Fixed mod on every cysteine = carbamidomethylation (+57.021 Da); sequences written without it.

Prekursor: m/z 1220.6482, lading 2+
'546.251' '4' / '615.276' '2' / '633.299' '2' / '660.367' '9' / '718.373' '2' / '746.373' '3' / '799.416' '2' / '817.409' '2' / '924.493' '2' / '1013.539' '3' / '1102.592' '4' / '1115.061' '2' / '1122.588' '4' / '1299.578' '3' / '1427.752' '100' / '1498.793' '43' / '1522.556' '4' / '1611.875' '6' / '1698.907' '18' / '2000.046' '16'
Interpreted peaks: 660.367 y6; 924.493 b9-H2O; 1013.539 b10; 1102.592 y10; 1122.588 y21^2; 1427.752 y13; 1498.793 y14; 1611.875 y15; 1698.907 y16; 2000.046 y19
Best candidate: PVPFTAESLAPEVQNSIPSSLTR
Confidence: 90%
Elemental formula: C108H174N28O36 | Calculated mass: 2439.2646 Da | Error: +7.1 ppm | Cleavages seen: 8 of 22 | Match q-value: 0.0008 | Order taken from the database: P1-V2, P3-F4, T5-E7, P11-V13, Q14-I17, P18-R23

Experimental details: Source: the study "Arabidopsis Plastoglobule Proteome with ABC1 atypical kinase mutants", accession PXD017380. Species of origin: Arabidopsis thaliana. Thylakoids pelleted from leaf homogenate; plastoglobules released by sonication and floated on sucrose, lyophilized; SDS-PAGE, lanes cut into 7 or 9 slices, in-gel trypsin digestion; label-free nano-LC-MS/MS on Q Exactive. Conditions of this sample: strain: Col-0; time: 2.5 weeks growth; medium: soil, 16 hour photoperiod. The sample was digested using trypsin. Acquisition was done on Q Exactive.